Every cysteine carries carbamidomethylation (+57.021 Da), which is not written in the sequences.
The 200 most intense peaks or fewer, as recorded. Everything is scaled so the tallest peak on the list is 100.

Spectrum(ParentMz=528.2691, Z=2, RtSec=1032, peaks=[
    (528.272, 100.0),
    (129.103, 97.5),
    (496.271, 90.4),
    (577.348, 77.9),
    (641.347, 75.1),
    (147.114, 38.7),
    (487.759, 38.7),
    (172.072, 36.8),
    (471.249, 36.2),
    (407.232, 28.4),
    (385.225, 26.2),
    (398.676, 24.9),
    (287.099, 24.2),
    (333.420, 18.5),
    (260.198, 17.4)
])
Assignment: NGDKPHM[+15.9949]LK (firm)
Theoretical neutral mass: 1054.5230 Da
Precursor error: +0.6 ppm
Matched intensity: 92%
Cleavages seen: 7 of 8
Fragment assignments: {"147.114": "y1", "260.198": "y2", "407.232": "y3", "641.347": "y5", "385.225": "y6++", "471.249": "y8++", "172.072": "b2", "287.099": "b3", "398.676": "b7++", "129.103": "y1-H2O", "577.348": "y5-CH4SO", "496.271": "prec-CH4SO++", "528.272": "prec++"}

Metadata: The digest was prepared with trypsin. How were the ions fragmented? By HCD.